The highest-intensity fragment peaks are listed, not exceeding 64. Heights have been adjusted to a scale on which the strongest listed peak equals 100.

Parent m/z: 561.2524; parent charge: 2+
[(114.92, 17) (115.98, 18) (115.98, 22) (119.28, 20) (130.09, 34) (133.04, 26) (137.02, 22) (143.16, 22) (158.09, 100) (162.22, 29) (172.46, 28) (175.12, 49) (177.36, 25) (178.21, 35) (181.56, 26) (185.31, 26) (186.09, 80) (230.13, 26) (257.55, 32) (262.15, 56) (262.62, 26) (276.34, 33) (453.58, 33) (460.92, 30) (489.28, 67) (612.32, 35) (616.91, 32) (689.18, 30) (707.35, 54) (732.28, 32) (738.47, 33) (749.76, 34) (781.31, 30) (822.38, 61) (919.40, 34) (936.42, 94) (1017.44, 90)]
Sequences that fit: {"NANDW[+31.9898]NLSR": "very likely, 90%"}
Molecular formula: C45H68N16O18 | Calculated monoisotopic mass: 1120.4897 Da | Precursor mass error: +0.4 ppm | Share of listed intensity explained: 41% | Protein's organism: Flavobacterium johnsoniae | Order not shown by the fragments: N1-A2, N6-L7
Interpreted peaks: {"158.09": "a2", "175.12": "y1", "186.09": "b2", "262.15": "y2", "489.28": "y4", "707.35": "y5", "822.38": "y6", "919.40": "y7-NH3", "936.42": "y7"}

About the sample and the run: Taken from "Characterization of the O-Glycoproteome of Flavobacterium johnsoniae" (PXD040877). In terms of species, the sample is from Flavobacterium johnsoniae UW101. Conditions of this sample: strain: UW101; extract: SDS-PAGE gel bands, trypsin digest. The proteins underwent trypsin digestion. Acquisition instrument: Orbitrap Fusion Lumos.